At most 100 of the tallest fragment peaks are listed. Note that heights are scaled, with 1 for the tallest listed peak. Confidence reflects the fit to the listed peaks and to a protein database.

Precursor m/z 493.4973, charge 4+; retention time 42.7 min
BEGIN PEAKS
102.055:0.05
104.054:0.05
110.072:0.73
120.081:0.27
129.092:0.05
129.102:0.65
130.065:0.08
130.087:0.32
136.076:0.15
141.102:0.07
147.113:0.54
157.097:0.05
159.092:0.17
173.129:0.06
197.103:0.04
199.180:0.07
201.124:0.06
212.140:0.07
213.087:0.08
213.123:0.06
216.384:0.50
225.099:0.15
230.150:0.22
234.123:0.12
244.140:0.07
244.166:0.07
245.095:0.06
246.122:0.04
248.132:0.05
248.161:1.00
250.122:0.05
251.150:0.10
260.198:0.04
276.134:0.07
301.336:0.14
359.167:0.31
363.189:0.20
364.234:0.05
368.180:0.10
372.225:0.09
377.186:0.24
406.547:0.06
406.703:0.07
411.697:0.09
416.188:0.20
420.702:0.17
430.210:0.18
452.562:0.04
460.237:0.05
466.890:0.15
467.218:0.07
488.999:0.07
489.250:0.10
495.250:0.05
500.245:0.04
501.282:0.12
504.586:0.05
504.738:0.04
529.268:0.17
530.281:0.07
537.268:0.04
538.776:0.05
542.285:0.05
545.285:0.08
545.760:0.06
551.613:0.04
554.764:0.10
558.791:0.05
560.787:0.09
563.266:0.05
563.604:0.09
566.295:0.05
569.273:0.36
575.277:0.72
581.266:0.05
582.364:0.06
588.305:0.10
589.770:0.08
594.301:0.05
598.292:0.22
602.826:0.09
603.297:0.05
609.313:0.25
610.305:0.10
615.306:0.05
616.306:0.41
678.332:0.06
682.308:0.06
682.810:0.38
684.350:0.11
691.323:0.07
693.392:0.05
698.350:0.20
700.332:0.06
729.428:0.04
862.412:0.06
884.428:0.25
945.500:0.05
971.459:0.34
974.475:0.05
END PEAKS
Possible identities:
  RSN(+0.98)GLSHSWSERIPDTK (confidence 99%)
PTMs: deamidation on N3; Chemical formula: C83H131N27O29; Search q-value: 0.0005; Source protein: Disintegrin and metalloproteinase domain-containing protein 22 (Adam22, Q9R1V6); Neutral mass: 1969.960 Da; Order not fixed by the main ion series: R1-S2, S10-E11
Fragment matches: {"Imm-E": 102.055, "Imm-H": 110.072, "y1-H2O": 129.102, "y1-NH3": 130.087, "y1": 147.113, "Imm-W": 159.092, "internal-LS-CO": 173.129, "internal-SH-CO": 197.103, "internal-LS": 201.124, "internal-PD": 213.087, "internal-SH": 225.099, "y2-H2O": 230.150, "b2": 244.140, "y2": 248.161, "b3": 359.167, "y3": 363.189, "b7-H2O^2": 368.180, "b7^2": 377.186, "b8-H2O^2": 411.697, "b4": 416.188, "b8^2": 420.702, "y11^3": 452.562, "y4": 460.237, "b12^3": 466.890, "precursor-H2O^4": 488.999, "precursor-H2O^4+i": 489.250, "a5": 501.282, "b13^3": 504.586, "b9-H2O^2": 504.738, "b5": 529.268, "y9^2": 566.295, "b15^3": 575.277, "b6-H2O": 598.292, "b6": 616.306, "b12-NH3^2": 691.323, "y6": 729.428, "b15^2": 862.412, "y8": 945.500}

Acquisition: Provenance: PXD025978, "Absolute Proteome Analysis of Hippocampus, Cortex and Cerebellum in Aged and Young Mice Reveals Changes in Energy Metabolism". This one is from Mus musculus. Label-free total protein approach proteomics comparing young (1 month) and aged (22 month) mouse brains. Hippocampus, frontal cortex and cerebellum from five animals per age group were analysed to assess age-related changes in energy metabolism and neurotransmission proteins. Recorded for this sample: strain: C57BL/10J; extract: SDS lysate, MED FASP LysC and trypsin digest. Protease used: trypsin. Mass spectrometer: Q Exactive HF. Fragmentation method: HCD.